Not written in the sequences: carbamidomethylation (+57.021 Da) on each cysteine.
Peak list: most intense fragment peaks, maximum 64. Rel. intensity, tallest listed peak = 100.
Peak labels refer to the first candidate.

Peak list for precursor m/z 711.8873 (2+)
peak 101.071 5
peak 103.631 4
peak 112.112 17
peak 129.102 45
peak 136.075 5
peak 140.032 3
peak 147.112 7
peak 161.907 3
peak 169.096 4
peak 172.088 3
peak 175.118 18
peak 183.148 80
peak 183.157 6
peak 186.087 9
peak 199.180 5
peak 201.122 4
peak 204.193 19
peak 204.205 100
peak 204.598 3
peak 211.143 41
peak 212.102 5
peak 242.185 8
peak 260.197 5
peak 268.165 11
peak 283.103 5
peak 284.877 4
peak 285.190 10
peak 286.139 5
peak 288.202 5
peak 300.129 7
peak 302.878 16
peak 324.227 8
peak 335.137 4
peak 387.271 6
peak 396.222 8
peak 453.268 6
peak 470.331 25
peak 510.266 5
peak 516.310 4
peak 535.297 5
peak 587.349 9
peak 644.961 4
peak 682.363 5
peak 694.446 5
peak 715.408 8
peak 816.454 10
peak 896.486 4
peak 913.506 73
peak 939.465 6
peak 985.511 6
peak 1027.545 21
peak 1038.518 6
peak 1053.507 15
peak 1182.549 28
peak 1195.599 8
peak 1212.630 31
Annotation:
- y1 +R, 175.118
- y2 +L, 288.202
- y3 +V, 387.271
- y4 +E, 516.310
- y5 +A, 587.349
- y6 +Q, 715.408
- y7 +T, 816.454
- y8 +P, 913.506
- y9 +N, 1027.545
- y11 +GQ, 1212.630
- b2 +[Delta:H(2)C(2)]-AL, 211.143
- b3 +G, 268.165
- b4 +Q, 396.222
- b5 +N, 510.266
- y8-NH3, 896.486
- y11-NH3, 1195.599
- a2, 183.148
- int(GQ), 186.087
- int(NP), 212.102
- int(GQN), 300.129
- Q immonium, 101.071
First choice: [Delta:H(2)C(2)]-ALGQNPTQAEVLR
P(correct): 0.75
Observed mass: 1421.760 Da

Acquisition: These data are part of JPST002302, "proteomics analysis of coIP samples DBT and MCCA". Sample origin: Mus musculus. Heart lysates in RIPA buffer immunoprecipitated with anti-DBT, anti-MCCA or IgG on protein G beads; tryptic peptides analysed label-free by nanoLC C18 on Q Exactive HF, positive ESI, data-dependent acquisition. Recorded for this sample: treatment: anti-DBT antibody pull-down. Enzyme: trypsin. Fragmentation was carried out by HCD.